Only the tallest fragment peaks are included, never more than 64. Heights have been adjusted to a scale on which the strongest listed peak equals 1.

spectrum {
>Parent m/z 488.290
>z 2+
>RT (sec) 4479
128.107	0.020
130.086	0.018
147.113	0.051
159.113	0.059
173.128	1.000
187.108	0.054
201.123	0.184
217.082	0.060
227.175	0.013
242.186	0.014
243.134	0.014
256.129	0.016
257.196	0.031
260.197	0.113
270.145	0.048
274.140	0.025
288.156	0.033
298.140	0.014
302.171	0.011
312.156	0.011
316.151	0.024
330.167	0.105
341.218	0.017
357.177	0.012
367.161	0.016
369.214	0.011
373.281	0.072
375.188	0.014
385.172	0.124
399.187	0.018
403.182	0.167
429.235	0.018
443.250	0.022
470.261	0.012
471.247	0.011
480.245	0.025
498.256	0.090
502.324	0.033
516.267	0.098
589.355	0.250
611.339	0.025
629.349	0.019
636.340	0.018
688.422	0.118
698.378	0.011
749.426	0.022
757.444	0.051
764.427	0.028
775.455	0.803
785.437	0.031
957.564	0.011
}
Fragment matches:
mz,ion
147.113,y1+ +K
260.197,y2+ +L
373.281,y3+ +I
502.324,y4+ +E
589.355,y5+ +S
688.422,y6+ +V
775.455,y7+ +S
201.123,b2+ +SL
288.156,b3+ +S
130.086,y1-NH3+
242.186,y2-H2O+
757.444,y7-H2O+
270.145,b3-H2O+
369.214,b4-H2O+
698.378,b7-H2O+
173.128,a2+
159.113,int(SV-CO)
187.108,int(SV)
217.082,int(SE)
227.175,int(IL)
243.134,int(EI)
256.129,int(SVS-H2O)
274.140,int(SVS)
298.140,int(VSE-H2O)
312.156,int(SEI-H2O)
316.151,int(VSE)
330.167,int(SEI)
403.182,int(SVSE)
429.235,int(VSEI)
443.250,int(SEIL)
Candidate: SLSVSEILK (0.99)
Intensity explained: 84% | Bonds covered: 7 of 8 | Precursor neutral mass: 974.565 Da | Order not fixed by the main ion series: S1-L2

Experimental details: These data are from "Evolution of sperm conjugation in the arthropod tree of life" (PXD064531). Experimental condition: organism: Cuerna striata; material: spermatostyles (pooled from several males); extract: SDS-PAGE gel slice, in-gel tryptic digest; fraction: gel slice 2. Peptides were generated by digestion with trypsin. Spectrometer: Orbitrap Fusion Lumos.